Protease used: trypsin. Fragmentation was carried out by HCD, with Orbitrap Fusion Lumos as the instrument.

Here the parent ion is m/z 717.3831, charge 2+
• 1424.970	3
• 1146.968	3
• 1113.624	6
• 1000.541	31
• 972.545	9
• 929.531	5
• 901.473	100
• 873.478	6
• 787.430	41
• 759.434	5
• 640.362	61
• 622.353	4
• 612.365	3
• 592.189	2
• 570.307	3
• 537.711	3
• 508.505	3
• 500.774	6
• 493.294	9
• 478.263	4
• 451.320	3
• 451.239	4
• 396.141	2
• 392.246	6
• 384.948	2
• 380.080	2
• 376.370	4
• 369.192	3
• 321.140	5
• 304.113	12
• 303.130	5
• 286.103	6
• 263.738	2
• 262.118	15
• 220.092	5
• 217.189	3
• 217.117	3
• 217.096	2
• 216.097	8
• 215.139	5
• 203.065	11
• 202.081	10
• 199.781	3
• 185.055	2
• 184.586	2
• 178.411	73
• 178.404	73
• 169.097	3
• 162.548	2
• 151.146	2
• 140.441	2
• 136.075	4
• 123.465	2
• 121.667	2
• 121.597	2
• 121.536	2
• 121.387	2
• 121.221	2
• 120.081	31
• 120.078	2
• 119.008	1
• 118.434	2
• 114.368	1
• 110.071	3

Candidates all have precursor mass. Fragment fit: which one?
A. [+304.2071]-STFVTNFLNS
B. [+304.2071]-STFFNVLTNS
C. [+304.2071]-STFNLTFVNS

B

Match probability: 0.99
Fragment matches: 120.081 -> immonium F, 202.081 -> y2-H2O, 203.065 -> y2-NH3, 215.139 -> internal LT, 216.097 -> internal TN, 220.092 -> y2, 262.118 -> internal FN, 303.130 -> y3-H2O, 304.113 -> y3-NH3, 321.140 -> y3, 392.246 -> b1, 493.294 -> b2, 612.365 -> a3, 622.353 -> b3-H2O, 640.362 -> b3, 759.434 -> a4, 787.430 -> b4, 873.478 -> a5, 901.473 -> b5, 972.545 -> a6, 1000.541 -> b6, 1113.624 -> b7